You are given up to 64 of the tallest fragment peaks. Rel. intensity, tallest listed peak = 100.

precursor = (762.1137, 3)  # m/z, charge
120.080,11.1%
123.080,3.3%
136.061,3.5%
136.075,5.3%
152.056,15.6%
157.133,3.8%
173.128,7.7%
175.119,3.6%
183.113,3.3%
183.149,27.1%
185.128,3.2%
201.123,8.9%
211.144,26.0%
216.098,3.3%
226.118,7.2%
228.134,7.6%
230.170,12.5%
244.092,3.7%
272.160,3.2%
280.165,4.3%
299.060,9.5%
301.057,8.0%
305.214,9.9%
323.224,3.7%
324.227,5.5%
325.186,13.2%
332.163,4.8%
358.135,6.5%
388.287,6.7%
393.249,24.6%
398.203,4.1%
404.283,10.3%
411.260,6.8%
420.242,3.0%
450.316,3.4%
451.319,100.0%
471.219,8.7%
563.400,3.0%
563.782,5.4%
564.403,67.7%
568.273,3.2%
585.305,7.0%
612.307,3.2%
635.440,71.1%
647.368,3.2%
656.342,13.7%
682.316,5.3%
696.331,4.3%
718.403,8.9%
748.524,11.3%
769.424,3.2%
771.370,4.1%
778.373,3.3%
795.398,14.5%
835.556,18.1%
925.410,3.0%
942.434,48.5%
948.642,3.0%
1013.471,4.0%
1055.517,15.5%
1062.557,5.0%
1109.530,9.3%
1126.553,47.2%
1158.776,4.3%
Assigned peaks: y1 +K[+304.2071] 451.319; y2 +L 564.403; y3 +A 635.440; y4 +I 748.524; y5 +S 835.556; y6 +I 948.642; y8 +PL 1158.776; b2 +IN 228.134; b4 +QD 471.219; b5 +P 568.273; b6 +Q 696.331; b7 +V 795.398; b8 +M[+15.9949] 942.434; b9 +L 1055.517; b10 +A 1126.553; b7-NH3 778.373; b8-NH3 925.410; b10-CH4SO 1062.557; b10-NH3 1109.530; LA-CO internal 157.133; IS-CO internal 173.128; IS-H2O internal 183.113; PL-CO internal 183.149; LA internal 185.128; IS internal 201.123; PL internal 211.144; QD-CO internal 216.098; PQ internal 226.118; QD internal 244.092; SIA internal 272.160; PLI internal 324.227; PQV internal 325.186; M[+15.9949]LA internal 332.163; NQD internal 358.135; PLIS internal 411.260; PQVM[+15.9949]L internal 585.305; PQVM[+15.9949]LA internal 656.342; whole tag 305.214
Top hit: INQDPQVM[+15.9949]LAPLISIALK[+304.2071]
Probability correct: 99%
Molecular formula: C97[13C]7H179N23[15N]2O29S
Theoretical neutral mass: 2283.3197 Da
Matched intensity: 78%
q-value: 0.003
Organism: Mus musculus
Precursor neutral mass: 2283.319 Da
Order taken from the database: I1-N2, Q3-D4, P11-L12

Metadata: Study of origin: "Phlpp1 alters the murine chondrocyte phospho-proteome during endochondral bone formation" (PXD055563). The sample material stems from Mus musculus. Sample conditions: material: chondrocytes; extract: phosphopeptide enriched (Fe-NTA); fraction: 07. enzyme=trypsin. Recorded on Orbitrap Fusion Lumos.